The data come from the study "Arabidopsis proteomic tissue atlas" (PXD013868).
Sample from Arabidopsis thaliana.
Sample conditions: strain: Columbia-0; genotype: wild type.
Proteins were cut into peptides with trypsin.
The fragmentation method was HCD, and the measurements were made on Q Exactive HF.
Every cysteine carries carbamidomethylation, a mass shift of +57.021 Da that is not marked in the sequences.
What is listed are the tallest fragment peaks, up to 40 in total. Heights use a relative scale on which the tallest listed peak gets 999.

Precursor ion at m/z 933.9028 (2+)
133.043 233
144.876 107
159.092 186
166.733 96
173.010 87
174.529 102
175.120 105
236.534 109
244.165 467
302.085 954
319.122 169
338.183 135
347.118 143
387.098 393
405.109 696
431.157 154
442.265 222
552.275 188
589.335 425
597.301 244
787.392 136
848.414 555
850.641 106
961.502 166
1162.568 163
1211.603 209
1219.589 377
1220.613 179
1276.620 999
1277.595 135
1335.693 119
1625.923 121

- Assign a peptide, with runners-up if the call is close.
  1) EDCWGGSNLGSDFPTPK [99%]

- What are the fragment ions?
  immonium C(cam) 133.04 | immonium W 159.09 | y2 244.17 | internal CW-28 319.12 | internal CW 347.12 | b3-18 387.10 | b3 405.11 | y4 442.27 | y5 589.34 | y8 848.41 | y9 961.50 | y11 1162.57 | y12 1219.59 | y13 1276.62

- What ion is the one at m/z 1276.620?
  The ion at m/z 1276.620 is y13, corresponding to the last 13 residues (GGSNLGSDFPTPK), charge 1+.

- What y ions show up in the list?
  y2, y4, y5, y8, y9, y11, y12 and y13.